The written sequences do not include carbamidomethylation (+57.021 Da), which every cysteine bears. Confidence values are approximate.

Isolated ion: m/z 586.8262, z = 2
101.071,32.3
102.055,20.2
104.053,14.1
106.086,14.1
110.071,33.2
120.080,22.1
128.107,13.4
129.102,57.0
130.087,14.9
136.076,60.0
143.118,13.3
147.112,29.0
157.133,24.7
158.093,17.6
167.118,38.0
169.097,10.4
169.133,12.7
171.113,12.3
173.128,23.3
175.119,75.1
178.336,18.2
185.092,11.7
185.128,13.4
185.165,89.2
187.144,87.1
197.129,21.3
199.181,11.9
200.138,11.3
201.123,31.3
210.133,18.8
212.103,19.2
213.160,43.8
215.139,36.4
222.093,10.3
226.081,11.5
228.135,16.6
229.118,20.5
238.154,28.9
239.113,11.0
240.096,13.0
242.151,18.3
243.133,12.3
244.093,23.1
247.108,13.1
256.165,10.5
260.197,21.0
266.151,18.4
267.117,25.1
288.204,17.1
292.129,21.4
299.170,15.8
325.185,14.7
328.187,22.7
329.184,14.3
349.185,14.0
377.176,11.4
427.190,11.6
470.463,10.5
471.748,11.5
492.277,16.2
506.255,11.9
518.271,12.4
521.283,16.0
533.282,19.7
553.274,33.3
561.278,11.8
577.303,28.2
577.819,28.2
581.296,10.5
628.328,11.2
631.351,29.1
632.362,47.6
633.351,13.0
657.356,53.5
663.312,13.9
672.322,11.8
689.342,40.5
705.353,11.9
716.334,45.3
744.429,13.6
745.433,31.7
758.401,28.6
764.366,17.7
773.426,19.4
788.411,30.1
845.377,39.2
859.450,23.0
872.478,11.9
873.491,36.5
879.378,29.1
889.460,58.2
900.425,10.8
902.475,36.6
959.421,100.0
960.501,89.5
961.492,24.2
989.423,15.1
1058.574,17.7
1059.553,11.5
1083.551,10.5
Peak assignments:
- y(9), 960.50
- a(2), 185.17
- y(1)-H2O, 129.10
- y(6), 657.36
- b(2), 213.16
- y(1), 147.11
- y(7), 758.40
- parent-H2O++, 577.82
- y(8), 859.45
- imm(E), 102.06
- y(10)-H2O++, 521.28
- y(1)-NH3, 130.09
- y(6)++, 329.18
- y(9)-H2O++, 471.75
- y(10), 1059.55
ID: IVTTTPNIEGK - strong
PTMs: none
Elemental formula: C51H89N13O18
Share of listed intensity explained: 21%
Bonds covered: 6 of 10
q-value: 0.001
Observed mass: 1171.638 Da
Order taken from the database: P6-G10

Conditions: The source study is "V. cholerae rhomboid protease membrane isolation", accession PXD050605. In terms of species, the sample is from Vibrio cholerae O1 biovar El Tor str. N16961. Sample conditions: strain: N16961; material: membrane fraction; fraction: gel band 10. Proteolytic enzyme: trypsin. Source instrument: Orbitrap Fusion Lumos.